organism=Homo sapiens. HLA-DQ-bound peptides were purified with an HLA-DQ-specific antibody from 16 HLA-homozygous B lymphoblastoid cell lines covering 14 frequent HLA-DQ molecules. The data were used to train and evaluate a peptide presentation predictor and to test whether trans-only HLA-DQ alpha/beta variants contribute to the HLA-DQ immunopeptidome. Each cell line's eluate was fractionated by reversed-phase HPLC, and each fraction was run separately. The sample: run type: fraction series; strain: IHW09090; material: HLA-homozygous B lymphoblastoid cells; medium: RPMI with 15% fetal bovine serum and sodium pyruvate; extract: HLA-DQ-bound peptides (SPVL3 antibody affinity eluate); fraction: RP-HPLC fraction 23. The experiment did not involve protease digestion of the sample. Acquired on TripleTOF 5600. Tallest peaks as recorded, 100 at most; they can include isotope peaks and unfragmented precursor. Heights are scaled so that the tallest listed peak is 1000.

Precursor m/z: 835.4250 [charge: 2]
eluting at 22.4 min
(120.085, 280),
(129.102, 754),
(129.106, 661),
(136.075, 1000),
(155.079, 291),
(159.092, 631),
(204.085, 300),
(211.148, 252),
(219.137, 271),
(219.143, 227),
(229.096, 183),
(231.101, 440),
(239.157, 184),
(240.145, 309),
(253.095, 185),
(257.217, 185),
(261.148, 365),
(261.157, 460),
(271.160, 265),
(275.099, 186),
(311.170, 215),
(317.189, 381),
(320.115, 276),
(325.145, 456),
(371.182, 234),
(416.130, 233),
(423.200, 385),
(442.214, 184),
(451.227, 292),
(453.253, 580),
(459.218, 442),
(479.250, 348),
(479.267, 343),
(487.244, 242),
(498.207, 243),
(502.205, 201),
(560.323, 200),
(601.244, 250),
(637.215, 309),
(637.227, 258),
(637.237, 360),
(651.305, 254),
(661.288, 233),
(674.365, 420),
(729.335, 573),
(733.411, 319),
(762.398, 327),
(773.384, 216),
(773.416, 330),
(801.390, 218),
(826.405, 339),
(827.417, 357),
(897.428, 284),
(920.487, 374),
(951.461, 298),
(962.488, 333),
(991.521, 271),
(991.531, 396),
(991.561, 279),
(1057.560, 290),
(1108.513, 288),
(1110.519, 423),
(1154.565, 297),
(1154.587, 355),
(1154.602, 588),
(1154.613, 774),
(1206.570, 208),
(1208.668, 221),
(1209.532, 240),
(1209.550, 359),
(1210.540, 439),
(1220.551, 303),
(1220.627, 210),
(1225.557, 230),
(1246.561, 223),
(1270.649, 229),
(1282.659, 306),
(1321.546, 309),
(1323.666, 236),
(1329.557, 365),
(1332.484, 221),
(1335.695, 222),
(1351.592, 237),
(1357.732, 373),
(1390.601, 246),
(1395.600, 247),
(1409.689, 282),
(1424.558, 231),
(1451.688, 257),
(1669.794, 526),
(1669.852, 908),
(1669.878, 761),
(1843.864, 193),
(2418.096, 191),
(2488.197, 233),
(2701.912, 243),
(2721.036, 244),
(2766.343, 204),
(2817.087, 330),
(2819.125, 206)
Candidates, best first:
  EEEKYAFVNWINK (prob. 99%)
Monoisotopic mass: 1668.8148 Da
Intensity explained: 22%
Backbone bonds with an ion: 7 of 12
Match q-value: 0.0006
Observed mass: 1668.835 Da
Residues the ladder does not order: E1-K4, W10-I11, N12-K13
Annotation: y1-H2O at 129.102, imm(Y) at 136.075, imm(W) at 159.092, a2 at 231.101, y2 at 261.157, y4 at 560.323, b5-H2O at 661.288, y5 at 674.365, y12-NH3²⁺ at 762.398, y6 at 773.416, precursor-H2O²⁺ at 826.405, y7 at 920.487, y8 at 991.531, b9 at 1110.519, y9 at 1154.602, b11 at 1409.689